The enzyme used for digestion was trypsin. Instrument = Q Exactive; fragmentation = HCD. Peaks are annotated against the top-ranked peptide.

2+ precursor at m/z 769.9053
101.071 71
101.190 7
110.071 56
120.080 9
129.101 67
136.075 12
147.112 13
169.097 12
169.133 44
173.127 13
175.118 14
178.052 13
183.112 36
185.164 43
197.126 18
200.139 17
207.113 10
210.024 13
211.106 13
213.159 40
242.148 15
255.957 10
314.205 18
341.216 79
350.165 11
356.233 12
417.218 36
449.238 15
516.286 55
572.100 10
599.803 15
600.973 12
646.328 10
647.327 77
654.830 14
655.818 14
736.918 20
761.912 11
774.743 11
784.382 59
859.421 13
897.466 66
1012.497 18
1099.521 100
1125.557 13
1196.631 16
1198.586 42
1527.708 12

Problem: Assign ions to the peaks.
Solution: Q immonium = 101.07 | H immonium = 110.07 | y1 = 175.12 | a2 = 185.16 | b2 = 213.16 | LQ internal = 242.15 | b3 = 341.22 | y4 = 417.22 | y8^2+ = 449.24 | y5 = 516.29 | y11^2+ = 599.80 | y6 = 647.33 | y12-H2O^2+ = 654.83 | y7 = 784.38 | y8 = 897.47 | y9 = 1012.50 | y10 = 1099.52 | y11 = 1198.59

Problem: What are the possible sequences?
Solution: {"VLQVSDIHMVGGQR": "99%"}

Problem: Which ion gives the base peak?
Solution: The peak at m/z 1099.521 is assigned to y10, which represents the last 10 residues (SDIHMVGGQR), charge 1+.